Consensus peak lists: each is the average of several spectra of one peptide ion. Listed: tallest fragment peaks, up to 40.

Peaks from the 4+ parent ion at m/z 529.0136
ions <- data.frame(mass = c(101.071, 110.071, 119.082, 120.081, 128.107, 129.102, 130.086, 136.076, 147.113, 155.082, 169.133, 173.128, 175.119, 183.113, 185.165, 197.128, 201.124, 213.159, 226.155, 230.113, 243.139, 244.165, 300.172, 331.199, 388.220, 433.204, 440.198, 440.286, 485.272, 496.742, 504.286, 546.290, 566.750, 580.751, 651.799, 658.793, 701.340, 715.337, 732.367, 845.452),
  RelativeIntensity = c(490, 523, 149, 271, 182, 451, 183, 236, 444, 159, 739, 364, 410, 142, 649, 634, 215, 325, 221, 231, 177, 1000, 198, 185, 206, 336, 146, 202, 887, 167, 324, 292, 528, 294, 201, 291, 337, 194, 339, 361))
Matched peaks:
- 101.071: immonium Q
- 110.071: immonium H
- 129.102: y1-H2O
- 130.086: y1-NH3
- 147.113: y1
- 173.128: a2
- 183.113: b2-H2O
- 201.124: b2
- 226.155: y2-H2O
- 243.139: y5^2+
- 244.165: y2
- 331.199: y3
- 388.220: y4
- 485.272: y5
- 580.751: b10^2+
- 658.793: b12^2+
- 715.337: b13^2+
Assignment: VTQLDEELGHVGLAQPGSPK with a potassium ion in place of a proton (+37.956 Da) (unlocalised)
Posterior probability: 90%
Source protein: Acetylglutamate kinase (argB, P0A6C8)
Residues: 112-131
Species: Escherichia coli

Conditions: organism=Escherichia coli. Fragmentation = HCD.